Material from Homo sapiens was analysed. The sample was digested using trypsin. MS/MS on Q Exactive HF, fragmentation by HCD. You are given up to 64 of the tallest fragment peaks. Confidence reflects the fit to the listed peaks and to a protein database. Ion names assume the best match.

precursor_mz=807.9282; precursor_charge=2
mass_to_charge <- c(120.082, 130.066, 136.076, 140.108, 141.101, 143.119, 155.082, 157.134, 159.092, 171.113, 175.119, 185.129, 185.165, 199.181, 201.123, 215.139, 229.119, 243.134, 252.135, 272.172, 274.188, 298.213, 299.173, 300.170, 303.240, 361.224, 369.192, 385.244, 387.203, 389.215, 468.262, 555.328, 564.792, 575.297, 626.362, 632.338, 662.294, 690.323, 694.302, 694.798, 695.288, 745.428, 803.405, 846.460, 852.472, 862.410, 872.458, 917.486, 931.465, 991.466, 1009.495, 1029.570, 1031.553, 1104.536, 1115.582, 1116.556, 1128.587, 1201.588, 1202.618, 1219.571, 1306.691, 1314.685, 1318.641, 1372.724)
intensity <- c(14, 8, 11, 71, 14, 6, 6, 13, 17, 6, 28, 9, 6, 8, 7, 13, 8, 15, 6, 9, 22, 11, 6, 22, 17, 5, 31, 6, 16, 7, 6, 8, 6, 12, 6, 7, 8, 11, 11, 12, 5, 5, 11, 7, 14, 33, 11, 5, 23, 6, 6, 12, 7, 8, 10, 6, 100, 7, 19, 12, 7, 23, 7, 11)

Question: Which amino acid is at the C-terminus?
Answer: Arginine, written R.

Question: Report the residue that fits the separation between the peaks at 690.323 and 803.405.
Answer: The gap equals 113.082 and corresponds to leucine or isoleucine (L/I), which has a residue mass of 113.084.

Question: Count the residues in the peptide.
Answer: Residue count: 13.

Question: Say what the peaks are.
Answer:
y1 175.119
y2 274.188
y3 389.215
y4 575.297
y5 690.323
y6 803.405
y7 931.465
y8 1115.582
y9 1202.618
y11 1372.724
b2 243.134
a2 215.139
LSK[Propionyl] internal 385.244
immonium W 159.092

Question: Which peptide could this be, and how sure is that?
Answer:
1. LEGLSK[Propionyl]QLDWDVR (confidence 90%)